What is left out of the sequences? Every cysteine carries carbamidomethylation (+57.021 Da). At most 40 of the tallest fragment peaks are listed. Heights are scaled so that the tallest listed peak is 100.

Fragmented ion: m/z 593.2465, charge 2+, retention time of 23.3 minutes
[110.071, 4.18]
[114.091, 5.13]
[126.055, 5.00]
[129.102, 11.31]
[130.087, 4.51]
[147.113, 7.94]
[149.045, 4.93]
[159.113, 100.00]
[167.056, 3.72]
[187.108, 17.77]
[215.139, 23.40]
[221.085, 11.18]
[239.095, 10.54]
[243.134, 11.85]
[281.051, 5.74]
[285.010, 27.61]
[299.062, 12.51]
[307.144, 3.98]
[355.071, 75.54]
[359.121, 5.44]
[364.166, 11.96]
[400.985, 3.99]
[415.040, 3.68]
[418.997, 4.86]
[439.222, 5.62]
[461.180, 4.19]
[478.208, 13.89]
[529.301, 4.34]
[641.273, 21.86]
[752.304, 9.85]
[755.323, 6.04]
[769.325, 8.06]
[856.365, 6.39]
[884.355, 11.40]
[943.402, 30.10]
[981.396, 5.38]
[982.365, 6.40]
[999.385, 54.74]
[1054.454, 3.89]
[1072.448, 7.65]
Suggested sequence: SVDDQYNGCK
Certainty: 99%
Modifications: only the fixed ones; Molecular formula: C47H72N14O20S; Calculated monoisotopic mass: 1184.4768 Da; Matched intensity: 51%; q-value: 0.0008
Annotation: y1-H2O (129.102), y1-NH3 (130.087), y1 (147.113), a2 (159.113), b2 (187.108), y2 (307.144), internal DDQ (359.121), y3 (364.166), y4-NH3 (461.180), y4 (478.208), y5 (641.273), y6-NH3 (752.304), y6 (769.325), y7 (884.355), y8-NH3 (982.365), y8 (999.385)

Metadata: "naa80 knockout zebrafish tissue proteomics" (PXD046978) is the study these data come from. Source species: Danio rerio. The digest was prepared with trypsin. Instrument and fragmentation method: Orbitrap Exploris 480, HCD.